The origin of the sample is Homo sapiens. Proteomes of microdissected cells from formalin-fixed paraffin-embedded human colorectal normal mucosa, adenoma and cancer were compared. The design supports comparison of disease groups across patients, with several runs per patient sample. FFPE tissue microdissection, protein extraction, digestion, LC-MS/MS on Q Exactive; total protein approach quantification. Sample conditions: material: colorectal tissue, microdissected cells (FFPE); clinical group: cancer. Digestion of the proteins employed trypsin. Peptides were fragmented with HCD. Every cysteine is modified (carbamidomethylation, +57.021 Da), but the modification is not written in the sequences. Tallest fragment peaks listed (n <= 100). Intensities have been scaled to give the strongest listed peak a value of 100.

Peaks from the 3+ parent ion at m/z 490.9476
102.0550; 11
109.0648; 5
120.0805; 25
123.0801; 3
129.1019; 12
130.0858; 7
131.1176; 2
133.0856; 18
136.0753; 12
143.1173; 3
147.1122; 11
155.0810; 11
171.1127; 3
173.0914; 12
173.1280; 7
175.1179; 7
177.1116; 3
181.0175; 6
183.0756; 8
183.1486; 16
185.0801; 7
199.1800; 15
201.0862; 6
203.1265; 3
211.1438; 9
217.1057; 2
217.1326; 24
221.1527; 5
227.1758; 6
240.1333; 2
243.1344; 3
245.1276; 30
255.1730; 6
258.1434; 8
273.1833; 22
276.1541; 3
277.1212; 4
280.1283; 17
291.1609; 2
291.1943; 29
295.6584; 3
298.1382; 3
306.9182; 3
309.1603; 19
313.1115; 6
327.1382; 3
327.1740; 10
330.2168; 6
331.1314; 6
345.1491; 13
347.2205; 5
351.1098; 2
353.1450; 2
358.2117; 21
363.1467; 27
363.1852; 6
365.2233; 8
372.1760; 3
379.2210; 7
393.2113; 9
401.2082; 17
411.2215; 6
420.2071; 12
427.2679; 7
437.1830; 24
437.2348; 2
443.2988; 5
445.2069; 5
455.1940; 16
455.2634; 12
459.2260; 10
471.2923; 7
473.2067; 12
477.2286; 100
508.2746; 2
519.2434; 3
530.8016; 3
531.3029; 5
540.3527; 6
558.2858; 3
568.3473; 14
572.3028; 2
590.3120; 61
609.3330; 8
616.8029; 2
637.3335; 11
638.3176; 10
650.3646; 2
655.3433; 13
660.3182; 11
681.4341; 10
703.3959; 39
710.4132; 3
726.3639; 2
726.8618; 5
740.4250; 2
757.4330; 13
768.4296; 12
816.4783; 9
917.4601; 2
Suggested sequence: EAPLPFILLGGSEK
Estimated confidence: fairly confident
Other possibilities: n/a
Mods: none; Formula: C69H111N15O20; Source protein: Rap guanine nucleotide exchange factor 2 (RAPGEF2, Q9Y4G8); Residues: 394-407; Protein's organism: Homo sapiens; Neutral mass: 1469.821 Da
Peak labels: y1 +K = 147.1122 | y2 +E = 276.1541 | y3 +S = 363.1852 | y4 +G = 420.2071 | y5 +G = 477.2286 | y6 +L = 590.3120 | y6^2 = 295.6584 | y7 +L = 703.3959 | y8 +I = 816.4783 | y10^2 +PF = 530.8016 | b2 +EA = 201.0862 | b3 +P = 298.1382 | b4 +L = 411.2215 | b5 +P = 508.2746 | b6 +F = 655.3433 | b7 +I = 768.4296 | y1-18 = 129.1019 | y1-17 = 130.0858 | y2-18 = 258.1434 | y6-18 = 572.3028 | b2-18 = 183.0756 | b3-18 = 280.1283 | b4-18 = 393.2113 | b6-18 = 637.3335 | a1 = 102.0550 | a2 = 173.0914 | int(LPF) = 358.2117 | int(PLPF) = 455.2634 | int(LPFI) = 471.2923 | int(PLPFI) = 568.3473 | int(PLPFIL) = 681.4341 | imm F = 120.0805